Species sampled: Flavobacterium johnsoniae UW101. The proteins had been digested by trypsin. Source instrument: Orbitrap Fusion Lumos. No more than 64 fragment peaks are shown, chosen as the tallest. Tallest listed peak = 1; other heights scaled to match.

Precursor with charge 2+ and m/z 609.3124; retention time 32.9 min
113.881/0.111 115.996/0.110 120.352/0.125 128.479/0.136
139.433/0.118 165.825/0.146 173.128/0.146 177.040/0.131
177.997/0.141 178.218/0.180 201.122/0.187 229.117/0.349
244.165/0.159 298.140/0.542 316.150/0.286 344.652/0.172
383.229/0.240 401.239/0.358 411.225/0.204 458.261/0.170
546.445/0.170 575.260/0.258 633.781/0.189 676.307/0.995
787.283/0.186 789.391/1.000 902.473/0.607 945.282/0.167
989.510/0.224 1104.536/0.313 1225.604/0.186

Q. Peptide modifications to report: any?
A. The answer is yes: deamidation on N2 and carbamidomethylation on C9.

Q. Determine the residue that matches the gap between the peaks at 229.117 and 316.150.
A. Gap of 87.033 observed, consistent with residue mass 87.032 for serine (S).

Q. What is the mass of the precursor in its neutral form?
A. It is 1216.610 Da, since (m/z − 1.00728) × 2 gives that value.

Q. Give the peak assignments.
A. 244.165 y2 +PK | 575.260 y5 +GNC[Carbamidomethyl] | 676.307 y6 +T | 789.391 y7 +L | 902.473 y8 +I | 989.510 y9 +S | 1104.536 y10 +N[Deamidated] | 229.117 b2 +LN[Deamidated] | 316.150 b3 +S | 298.140 b3-18 | 411.225 b4-18 | 201.122 a2

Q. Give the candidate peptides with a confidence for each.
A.
1. LN[Deamidated]SILTGNC[Carbamidomethyl]PK (99%)

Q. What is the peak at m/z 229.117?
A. The ion b2 gives the peak at m/z 229.117; it corresponds to the first 2 residues (LN), charge 1+.

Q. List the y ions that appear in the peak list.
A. y2, y5, y6, y7, y8, y9 and y10.